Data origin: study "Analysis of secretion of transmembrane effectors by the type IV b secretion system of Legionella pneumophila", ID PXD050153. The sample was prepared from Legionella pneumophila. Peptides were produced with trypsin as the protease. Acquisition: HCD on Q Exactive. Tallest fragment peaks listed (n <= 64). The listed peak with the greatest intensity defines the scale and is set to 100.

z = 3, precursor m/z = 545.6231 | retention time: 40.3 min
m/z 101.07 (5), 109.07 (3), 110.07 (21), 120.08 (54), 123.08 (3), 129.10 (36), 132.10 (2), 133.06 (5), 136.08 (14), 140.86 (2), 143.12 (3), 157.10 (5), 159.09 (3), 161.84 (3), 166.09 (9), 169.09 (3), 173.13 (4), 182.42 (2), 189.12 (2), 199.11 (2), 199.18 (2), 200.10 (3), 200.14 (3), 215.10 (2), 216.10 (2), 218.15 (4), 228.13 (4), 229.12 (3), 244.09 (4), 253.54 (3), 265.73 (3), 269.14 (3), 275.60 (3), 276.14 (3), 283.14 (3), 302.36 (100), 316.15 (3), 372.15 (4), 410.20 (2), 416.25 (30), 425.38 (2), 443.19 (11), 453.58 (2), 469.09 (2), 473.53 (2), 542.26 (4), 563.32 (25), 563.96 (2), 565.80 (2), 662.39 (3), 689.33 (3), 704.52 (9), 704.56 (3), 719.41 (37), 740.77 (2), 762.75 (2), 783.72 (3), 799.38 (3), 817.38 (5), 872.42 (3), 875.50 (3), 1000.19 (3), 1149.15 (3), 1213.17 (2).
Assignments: 218.15 [y2+]; 416.25 [y4+]; 563.32 [y5+]; 662.39 [y6+]; 719.41 [y7+]; 875.50 [y9+]; 244.09 [b2+]; 372.15 [b3+]; 443.19 [b4+]; 542.26 [b5+]; 689.33 [b6+]; 817.38 [b8+]; 129.10 [y1-H2O+]; 200.14 [y2-H2O+]; 799.38 [b8-H2O+]; 216.10 [a2+]; 228.13 [int(AGV)]; 276.14 [int(FAG)]; 101.07 [imm(Q)]; 120.08 [imm(F)]
Proposed sequence: DQQAVFAGVGVFPTAK, probability 0.99
Modifications: none; Calculated monoisotopic mass: 1633.8464 Da; Matched intensity: 48%; Bond coverage: 12 of 15; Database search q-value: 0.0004